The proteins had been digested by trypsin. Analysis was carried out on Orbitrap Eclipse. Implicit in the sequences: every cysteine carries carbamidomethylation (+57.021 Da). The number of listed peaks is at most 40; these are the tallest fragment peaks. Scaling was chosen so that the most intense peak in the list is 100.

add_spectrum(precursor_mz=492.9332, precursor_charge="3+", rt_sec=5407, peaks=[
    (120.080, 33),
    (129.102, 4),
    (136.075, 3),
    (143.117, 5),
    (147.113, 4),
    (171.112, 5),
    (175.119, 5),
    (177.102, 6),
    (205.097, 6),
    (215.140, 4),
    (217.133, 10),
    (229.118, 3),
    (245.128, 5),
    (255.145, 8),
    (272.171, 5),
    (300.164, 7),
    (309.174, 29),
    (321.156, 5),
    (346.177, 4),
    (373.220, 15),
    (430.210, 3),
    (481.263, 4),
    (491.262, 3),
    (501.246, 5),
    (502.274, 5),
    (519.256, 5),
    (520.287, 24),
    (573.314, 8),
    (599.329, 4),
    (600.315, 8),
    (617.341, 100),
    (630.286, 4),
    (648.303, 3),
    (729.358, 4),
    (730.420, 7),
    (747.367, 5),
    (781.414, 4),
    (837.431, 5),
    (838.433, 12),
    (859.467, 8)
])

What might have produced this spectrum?
GSGFVAVEIPFTPR
Estimated confidence: 99%

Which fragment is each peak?
imm F at 120.080, internal-VA-CO at 143.117, internal-VA at 171.112, y1 at 175.119, internal-GF-CO at 177.102, internal-GF at 205.097, internal-PF-CO at 217.133, internal-VE at 229.118, internal-PF at 245.128, y2-NH3 at 255.145, y2 at 272.171, y5(2+) at 309.174, internal-PFT at 346.177, y3 at 373.220, b5-H2O at 430.210, a6 at 491.262, b6-H2O at 501.246, y4-H2O at 502.274, b6 at 519.256, y4 at 520.287, y5-H2O at 599.329, b7-H2O at 600.315, y5 at 617.341, b8-H2O at 729.358, y6 at 730.420, b8 at 747.367, y7 at 859.467

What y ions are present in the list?
y1, y2, y3, y4, y5, y6 and y7.

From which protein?
Chaperone protein ClpC, chloroplastic (P35100, Pisum sativum), residues 160 to 173; number of other genes with the same peptide: 2.